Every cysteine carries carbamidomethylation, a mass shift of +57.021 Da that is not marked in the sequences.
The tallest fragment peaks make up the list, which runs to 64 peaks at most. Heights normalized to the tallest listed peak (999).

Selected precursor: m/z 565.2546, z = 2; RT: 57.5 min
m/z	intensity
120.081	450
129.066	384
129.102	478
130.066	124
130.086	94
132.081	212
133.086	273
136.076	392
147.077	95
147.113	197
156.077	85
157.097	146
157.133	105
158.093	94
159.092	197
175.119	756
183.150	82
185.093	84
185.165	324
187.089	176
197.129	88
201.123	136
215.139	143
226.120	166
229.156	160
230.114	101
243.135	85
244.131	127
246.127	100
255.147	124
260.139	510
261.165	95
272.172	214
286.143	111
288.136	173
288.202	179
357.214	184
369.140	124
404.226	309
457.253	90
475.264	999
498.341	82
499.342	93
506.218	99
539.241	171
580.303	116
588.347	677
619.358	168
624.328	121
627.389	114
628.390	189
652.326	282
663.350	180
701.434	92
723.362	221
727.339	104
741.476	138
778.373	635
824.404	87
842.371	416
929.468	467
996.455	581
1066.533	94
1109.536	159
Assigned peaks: [(175.12, "y1"), (778.37, "y6-CH4SO"), (260.14, "a2"), (842.37, "y6"), (136.08, "immonium Y"), (159.09, "immonium W"), (288.20, "y2"), (288.14, "b2"), (580.30, "y4"), (727.34, "y5"), (506.22, "y7-NH3++"), (158.09, "y1-NH3")]
Proposed peptide: TWDM[+15.9949]YELR
Match probability: 99%
Also possible: none in contention
Modified residues: oxidation on M4; Monoisotopic mass: 1128.4910 Da; Explained intensity: 26%; Order not fixed by the main ion series: T1-W2, Y5-E6

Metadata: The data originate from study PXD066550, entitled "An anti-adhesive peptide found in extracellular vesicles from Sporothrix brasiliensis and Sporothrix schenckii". Organism: Sporothrix sp. Protease: trypsin. Fragmentation: HCD; instrument: Orbitrap Exploris 480.